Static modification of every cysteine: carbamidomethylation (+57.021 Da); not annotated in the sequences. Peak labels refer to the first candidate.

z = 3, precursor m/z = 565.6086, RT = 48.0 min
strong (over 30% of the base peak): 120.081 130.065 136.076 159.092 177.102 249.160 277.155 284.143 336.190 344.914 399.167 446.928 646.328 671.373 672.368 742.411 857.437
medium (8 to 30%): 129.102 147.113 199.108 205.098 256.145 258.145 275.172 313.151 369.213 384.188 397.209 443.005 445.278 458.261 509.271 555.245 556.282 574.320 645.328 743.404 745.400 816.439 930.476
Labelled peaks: 147.113 -> y_1; 275.172 -> y_2; 445.278 -> y_4; 574.320 -> y_5; 671.373 -> y_6; 336.190 -> y_6^2; 742.411 -> y_7; 857.437 -> y_8; 277.155 -> b_2; 555.245 -> b_4; 129.102 -> y_1-H2O; 258.145 -> y_2-NH3; 249.160 -> a_2; 397.209 -> internal PEGI; 399.167 -> internal DPW; 136.076 -> Imm-Y; 159.092 -> Imm-W
Ranked matches:
1. YIYDPWN(deam)APEGIQK	secure, 99%
Mods: deamidation on N7; Chemical formula: C80H111N17O24; Theoretical neutral mass: 1693.7988 Da; Error: +3.1 ppm; Explained intensity: 56%; Bond coverage: 9 of 13

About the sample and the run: The sample under study is from Homo sapiens. Cleavage enzyme: trypsin. Fragmentation = HCD.